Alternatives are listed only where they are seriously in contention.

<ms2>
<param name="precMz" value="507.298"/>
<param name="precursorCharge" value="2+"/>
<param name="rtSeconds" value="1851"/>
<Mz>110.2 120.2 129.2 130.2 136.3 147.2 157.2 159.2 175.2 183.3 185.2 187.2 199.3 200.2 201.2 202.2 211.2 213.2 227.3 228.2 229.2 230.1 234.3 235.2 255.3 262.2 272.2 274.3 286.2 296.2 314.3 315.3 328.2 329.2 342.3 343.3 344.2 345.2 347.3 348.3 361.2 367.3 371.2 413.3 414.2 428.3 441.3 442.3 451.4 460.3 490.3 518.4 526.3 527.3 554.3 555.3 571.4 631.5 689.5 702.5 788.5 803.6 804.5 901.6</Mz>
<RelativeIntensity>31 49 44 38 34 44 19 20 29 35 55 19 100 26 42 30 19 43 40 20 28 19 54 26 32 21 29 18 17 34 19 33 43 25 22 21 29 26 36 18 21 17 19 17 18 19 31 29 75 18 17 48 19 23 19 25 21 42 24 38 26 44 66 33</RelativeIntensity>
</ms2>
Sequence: LPDDLLLSK, very high
PTMs: none
Formula: C46H80N10O15
Calculated monoisotopic mass: 1012.5805 Da
Intensity explained: 17%
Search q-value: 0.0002
Protein: Kinectin isoform X1 (LOC409414, A0A7M7L2R2)
Residues: 43-51
Precursor neutral mass: 1012.581 Da
Residues whose order the peaks leave open: L1-P2
Peaks accounted for:
y2: 234.3
y1-H2O: 129.2
y7: 803.6
y1: 147.2
y3: 347.3
a2: 183.3
b4: 441.3
b5: 554.3
b2: 211.2
y4: 460.3

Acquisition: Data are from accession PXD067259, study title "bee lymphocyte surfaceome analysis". Species sampled: Apis mellifera. Conditions of this sample: material: hemocytes; extract: cell-surface tryptic shaving peptides. For digestion, trypsin was used. Instrument: Orbitrap Exploris 240, HCD. The fragment scans are low resolution (about ±0.5 m/z).